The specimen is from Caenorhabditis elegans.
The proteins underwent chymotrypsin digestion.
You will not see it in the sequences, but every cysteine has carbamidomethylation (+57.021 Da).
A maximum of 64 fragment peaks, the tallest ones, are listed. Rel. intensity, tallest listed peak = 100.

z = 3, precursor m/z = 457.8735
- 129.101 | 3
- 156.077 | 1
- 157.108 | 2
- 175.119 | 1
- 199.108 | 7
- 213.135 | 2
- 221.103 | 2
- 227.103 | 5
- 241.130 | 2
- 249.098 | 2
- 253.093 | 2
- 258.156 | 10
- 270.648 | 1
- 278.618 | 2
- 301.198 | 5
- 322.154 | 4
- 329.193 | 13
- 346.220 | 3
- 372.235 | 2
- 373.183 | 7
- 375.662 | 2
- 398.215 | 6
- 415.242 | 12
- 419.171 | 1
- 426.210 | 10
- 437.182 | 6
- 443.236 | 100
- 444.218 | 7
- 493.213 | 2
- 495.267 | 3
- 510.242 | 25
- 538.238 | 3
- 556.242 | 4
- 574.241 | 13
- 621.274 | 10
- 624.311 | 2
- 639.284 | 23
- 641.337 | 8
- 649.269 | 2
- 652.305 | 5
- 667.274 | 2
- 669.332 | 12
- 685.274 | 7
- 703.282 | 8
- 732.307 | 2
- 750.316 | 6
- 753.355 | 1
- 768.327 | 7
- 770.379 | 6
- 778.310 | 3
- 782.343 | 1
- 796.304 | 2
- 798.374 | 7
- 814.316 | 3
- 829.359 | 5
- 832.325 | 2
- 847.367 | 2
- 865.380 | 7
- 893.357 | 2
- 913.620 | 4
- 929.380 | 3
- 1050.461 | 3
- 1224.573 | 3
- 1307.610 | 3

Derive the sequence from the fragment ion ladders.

The 3+ precursor at m/z 457.8735 corresponds to a neutral mass of 1370.599 Da.

Series: y; read from: C-terminus; start: water plus a proton (19.018):
y2 322.154: +303.136 = maybe M(+15.99) + R; order not shown
y3 437.182: +115.028 = D
y4 574.241: +137.059 = H
y5 703.282: +129.041 = E
y6 832.325: +129.043 = E
y7 929.380: +97.055 = P
Remaining mass between the last y ion and MH+: 442.23 = a gap (residues unknown)

Stepping through the b ions from the N-terminus, beginning from a proton (1.007):
b2 258.156: +257.149 = maybe E + K, or R + T; order not shown
b3 329.193: +71.037 = A
b4 443.236: +114.043 = N
b6 669.332: +226.096 = maybe E + P; order not shown
b7 798.374: +129.042 = E
b9 1050.461: +252.087 = maybe D + H; order not shown
Beyond the last b ion, up to the whole peptide (MH+, less water): 303.13 = maybe M(+15.99) + R; order not shown

From these steps alone: <gap 257.149>ANPEEHD<gap 303.136>.

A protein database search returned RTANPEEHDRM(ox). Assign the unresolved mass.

RT accounts for the 257.149 gap (calc. 257.149).
RM(ox) accounts for the 303.136 gap (calc. 303.137).
The whole peptide comes to 1370.600 Da, against 1370.599 measured.

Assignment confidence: high
Peaks accounted for: y2 (322.154) | y3 (437.182) | y4 (574.241) | y5 (703.282) | y6 (832.325) | y7 (929.380) | b2 (258.156) | b3 (329.193) | b4 (443.236) | b5^2 (270.648) | b6 (669.332) | b7 (798.374) | b9 (1050.461) | y3-64 (373.183) | y3-18 (419.171) | y4-64 (510.242) | y4-18^2 (278.618) | y5-64 (639.284) | y5-18 (685.274) | y6-64 (768.327) | y6-18 (814.316) | y7-64 (865.380) | b2-17 (241.130) | b4-17 (426.210) | b6-17 (652.305) | a3 (301.198) | a4 (415.242) | a6 (641.337) | a7 (770.379) | internal-PE-28 (199.108) | internal-PE (227.103) | internal-HD (253.093) | internal-EHDR (538.238)